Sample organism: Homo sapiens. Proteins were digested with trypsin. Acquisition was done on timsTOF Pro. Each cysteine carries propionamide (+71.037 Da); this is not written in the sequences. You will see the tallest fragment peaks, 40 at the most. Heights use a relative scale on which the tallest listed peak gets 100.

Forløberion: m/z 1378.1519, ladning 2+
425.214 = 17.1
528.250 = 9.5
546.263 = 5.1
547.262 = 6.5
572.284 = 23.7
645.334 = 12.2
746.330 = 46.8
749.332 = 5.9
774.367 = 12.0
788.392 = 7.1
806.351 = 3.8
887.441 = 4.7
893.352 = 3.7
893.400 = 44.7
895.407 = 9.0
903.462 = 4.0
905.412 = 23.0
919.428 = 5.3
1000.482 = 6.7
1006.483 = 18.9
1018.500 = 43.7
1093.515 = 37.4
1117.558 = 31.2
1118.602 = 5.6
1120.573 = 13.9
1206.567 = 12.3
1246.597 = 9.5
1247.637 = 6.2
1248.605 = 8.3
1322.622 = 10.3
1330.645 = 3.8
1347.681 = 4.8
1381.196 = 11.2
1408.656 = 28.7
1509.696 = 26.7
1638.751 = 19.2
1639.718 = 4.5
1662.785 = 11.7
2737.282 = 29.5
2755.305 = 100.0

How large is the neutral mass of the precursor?
Multiplying (m/z − 1.00728) by 2 gives a neutral mass of 2754.289 Da.

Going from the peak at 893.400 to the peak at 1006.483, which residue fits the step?
Taking the difference yields 113.083, in agreement with leucine or isoleucine (L/I), residue mass 113.084.

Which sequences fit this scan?
MVDSLVEMLVETSDLSIFCFYSR [0.99]

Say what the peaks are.
2755.31 (parent); 746.33 (y5); 893.40 (y6); 1018.50 (b9); 1093.52 (y8); 1117.56 (b10); 1408.66 (y11); 1509.70 (y12); 572.28 (y4); 905.41 (b8); 1638.75 (y13); 1006.48 (y7); 425.21 (y3); 645.33 (b6); 774.37 (b7); 1662.79 (b15); 528.25 (b5-H2O); 1246.60 (b11); 1000.48 (b9-H2O); 546.26 (b5)